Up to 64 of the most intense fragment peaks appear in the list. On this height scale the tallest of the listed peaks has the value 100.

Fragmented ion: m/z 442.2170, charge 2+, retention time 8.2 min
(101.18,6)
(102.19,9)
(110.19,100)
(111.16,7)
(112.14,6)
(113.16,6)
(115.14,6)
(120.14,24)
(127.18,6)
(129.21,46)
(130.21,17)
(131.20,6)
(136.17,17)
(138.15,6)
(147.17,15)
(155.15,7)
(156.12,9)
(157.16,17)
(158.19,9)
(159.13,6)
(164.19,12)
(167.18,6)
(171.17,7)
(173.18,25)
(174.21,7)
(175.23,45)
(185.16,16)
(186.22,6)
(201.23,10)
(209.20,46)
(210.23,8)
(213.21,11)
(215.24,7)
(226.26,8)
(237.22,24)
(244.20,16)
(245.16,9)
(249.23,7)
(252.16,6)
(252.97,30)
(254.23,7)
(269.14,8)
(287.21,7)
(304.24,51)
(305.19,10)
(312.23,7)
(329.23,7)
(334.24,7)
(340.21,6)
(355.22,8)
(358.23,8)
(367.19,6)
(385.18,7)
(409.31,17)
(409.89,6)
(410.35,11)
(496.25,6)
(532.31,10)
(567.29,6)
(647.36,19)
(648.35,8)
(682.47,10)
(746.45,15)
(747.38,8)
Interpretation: HVDLDER
Confidence in the match: near certain
Chemical formula: C36H58N12O14
Precursor mass error: -0.1 ppm
Backbone bonds with an ion: 5 of 6
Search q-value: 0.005
Protein match: Heterogeneous nuclear ribonucleoprotein Q isoform X1 (LOC408775, A0A7M7L8S5)
Precursor neutral mass: 882.419 Da
Peak annotations: y1 at 175.23, y2 at 304.24, y4 at 532.31, y5 at 647.36, y6 at 746.45, b2 at 237.22, y1-H2O at 157.16, y2-NH3 at 287.21, b3-H2O at 334.24, a2 at 209.20, y5 iso1 at 648.35, y6 iso1 at 747.38

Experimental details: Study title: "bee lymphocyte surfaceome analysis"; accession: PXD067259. In terms of species, the sample is from Apis mellifera. Conditions of this sample: material: hemocytes; extract: cell-surface tryptic shaving peptides. Digest: trypsin. Which instrument and fragmentation? Orbitrap Exploris 240 and HCD. Fragment m/z values are accurate only to about 0.5.